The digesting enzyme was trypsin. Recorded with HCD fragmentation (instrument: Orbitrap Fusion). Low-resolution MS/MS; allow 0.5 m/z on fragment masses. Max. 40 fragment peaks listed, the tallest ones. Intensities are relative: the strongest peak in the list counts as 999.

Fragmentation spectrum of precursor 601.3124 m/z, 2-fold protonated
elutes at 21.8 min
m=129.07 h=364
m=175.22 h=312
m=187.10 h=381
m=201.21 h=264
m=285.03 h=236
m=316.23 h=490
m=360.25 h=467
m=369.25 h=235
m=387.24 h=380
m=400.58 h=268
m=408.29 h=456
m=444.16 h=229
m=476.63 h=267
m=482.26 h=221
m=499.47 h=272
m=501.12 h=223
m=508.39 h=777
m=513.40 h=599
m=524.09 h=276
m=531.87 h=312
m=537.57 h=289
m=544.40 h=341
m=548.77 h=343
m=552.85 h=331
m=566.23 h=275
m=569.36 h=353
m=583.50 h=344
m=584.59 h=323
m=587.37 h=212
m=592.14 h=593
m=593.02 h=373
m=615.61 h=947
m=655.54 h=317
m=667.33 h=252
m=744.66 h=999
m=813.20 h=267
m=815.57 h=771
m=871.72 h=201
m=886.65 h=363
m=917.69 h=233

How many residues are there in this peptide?
The peptide is 12 residues long.

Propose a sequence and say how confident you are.
ADEAAEAALGKR (prob. 0.99)

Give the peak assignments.
175.22: y1
187.10: b2
316.23: b3
360.25: y3
369.25: b4-H2O
387.24: b4
408.29: y8 2+
444.16: y9 2+
499.47: y10-H2O 2+
508.39: y10 2+
544.40: y5
566.23: y11 2+
569.36: b6-H2O
587.37: b6
592.14: p-H2O 2+
615.61: y6
744.66: y7
815.57: y8
886.65: y9

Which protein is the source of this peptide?
Translation initiation factor 2 (KEC54_03975, A0AAX3WIZ5), residues 504 to 515 (other genes whose proteins hold it: 1).